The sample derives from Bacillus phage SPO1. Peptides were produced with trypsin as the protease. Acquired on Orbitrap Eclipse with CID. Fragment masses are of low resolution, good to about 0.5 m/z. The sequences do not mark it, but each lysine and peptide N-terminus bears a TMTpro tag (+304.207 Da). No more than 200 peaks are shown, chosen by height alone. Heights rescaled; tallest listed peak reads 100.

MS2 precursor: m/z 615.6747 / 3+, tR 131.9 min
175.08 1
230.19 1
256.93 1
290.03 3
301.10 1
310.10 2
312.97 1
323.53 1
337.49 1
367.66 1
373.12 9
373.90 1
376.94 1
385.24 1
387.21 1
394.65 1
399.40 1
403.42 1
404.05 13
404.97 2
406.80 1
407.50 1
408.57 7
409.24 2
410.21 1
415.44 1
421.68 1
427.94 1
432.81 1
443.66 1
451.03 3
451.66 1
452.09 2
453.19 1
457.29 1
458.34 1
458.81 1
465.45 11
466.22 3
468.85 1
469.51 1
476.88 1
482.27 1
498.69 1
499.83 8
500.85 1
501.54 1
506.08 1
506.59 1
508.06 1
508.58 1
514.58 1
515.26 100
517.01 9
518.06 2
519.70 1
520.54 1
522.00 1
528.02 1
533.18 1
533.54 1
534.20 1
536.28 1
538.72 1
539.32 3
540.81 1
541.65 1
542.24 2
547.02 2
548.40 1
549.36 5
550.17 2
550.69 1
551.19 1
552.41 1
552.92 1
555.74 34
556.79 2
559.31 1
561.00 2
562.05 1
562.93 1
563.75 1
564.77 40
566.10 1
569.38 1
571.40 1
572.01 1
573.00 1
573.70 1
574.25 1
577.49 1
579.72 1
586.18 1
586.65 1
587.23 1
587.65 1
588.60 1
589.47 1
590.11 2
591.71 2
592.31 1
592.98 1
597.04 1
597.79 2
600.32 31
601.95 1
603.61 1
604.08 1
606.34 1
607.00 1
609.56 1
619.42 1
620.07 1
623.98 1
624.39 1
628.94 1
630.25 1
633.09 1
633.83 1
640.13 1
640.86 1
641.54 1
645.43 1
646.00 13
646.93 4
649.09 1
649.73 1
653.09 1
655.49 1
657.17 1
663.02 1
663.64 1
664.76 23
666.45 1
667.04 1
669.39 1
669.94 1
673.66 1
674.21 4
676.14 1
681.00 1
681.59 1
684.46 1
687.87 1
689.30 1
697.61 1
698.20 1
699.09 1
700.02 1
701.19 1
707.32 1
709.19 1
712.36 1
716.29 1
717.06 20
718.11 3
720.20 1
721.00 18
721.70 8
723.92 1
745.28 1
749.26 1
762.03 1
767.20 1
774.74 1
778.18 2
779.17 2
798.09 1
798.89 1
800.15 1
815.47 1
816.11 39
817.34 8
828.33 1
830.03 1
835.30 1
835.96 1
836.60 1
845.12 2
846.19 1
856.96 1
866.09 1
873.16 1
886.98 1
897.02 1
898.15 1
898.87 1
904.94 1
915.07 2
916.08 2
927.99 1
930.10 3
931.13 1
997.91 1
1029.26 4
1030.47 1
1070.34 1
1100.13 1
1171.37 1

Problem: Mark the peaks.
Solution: 290.03 (y2), 373.12 (b5²⁺), 404.05 (y3), 465.45 (b7²⁺), 515.26 (b8²⁺ or y9²⁺), 517.01 (y4), 518.06 (y4 13C), 555.74 (b9-H2O²⁺), 564.77 (b9²⁺), 600.32 (b10²⁺), 646.00 (y5), 646.93 (y5 13C), 664.76 (b11²⁺), 674.21 (b4), 717.06 (y6), 718.11 (y6 13C), 721.00 (b12²⁺), 778.18 (b13²⁺), 816.11 (y7 or b6), 915.07 (y8), 930.10 (b7), 931.13 (b7 13C)

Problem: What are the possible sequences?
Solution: {"QAGIAANVVAEINDR": "high, 99%"}

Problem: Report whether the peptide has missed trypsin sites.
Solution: No site was missed.